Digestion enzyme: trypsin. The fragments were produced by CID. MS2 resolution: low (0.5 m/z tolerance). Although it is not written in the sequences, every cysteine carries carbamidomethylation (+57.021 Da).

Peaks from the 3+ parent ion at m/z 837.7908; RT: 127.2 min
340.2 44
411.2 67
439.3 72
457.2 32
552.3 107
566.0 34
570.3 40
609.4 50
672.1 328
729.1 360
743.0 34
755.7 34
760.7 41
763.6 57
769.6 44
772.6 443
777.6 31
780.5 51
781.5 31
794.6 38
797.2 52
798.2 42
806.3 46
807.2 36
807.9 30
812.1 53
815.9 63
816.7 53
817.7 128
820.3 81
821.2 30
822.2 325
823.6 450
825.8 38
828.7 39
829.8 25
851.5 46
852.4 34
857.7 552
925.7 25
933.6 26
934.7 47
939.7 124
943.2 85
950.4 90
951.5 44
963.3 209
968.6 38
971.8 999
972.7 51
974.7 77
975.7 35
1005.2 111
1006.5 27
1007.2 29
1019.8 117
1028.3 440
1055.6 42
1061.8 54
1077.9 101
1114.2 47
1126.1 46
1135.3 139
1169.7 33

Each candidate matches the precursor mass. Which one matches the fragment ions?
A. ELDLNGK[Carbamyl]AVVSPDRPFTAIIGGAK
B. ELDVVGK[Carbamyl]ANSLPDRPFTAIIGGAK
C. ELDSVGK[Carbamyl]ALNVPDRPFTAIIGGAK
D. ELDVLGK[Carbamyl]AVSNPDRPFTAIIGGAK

D, that is, ELDVLGK[Carbamyl]AVSNPDRPFTAIIGGAK.

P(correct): 0.90
Peak assignments: 340.2 b3-H2O, 457.2 b4, 552.3 b5-H2O, 570.3 b5, 609.4 b6-H2O, 672.1 y13++, 729.1 y14++, 769.6 b14++, 772.6 y15++, 817.7 b15++, 822.2 y16++, 851.5 b8-H2O, 857.7 y17++, 943.2 y18++, 950.4 b9-H2O, 971.8 y19++, 974.7 y10, 975.7 y10 M+1, 1028.3 y20++, 1055.6 b10, 1077.9 y21++, 1135.3 y22++, 1169.7 b11